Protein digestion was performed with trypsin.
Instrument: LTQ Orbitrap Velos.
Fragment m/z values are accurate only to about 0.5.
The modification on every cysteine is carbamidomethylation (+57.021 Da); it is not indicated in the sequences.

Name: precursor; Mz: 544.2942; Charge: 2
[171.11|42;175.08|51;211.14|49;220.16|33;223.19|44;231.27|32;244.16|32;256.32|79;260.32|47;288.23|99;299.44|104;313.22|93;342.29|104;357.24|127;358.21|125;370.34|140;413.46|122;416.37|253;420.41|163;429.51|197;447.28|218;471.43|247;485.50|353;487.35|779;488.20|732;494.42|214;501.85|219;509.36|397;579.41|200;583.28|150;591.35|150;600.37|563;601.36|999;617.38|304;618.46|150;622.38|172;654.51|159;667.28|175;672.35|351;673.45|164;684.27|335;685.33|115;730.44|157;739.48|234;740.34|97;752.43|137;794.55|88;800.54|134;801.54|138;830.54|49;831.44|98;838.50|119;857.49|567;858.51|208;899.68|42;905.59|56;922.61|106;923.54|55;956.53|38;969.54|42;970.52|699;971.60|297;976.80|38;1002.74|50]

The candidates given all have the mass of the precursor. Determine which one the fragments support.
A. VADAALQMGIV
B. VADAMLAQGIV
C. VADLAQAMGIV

B
b and y ions that find a matching peak: 7 for A, 13 for B and 7 for C.

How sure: 99%
Peak labels: 231.27 = y2; 288.23 = y3; 416.37 = y4; 487.35 = y5; 600.37 = y6; 171.11 = b2; 357.24 = b4; 601.36 = b6; 672.35 = b7; 800.54 = b8; 857.49 = b9; 970.52 = b10; 583.28 = b6-H2O; 673.45 = b7 isotope; 858.51 = b9 isotope; 971.60 = b10 isotope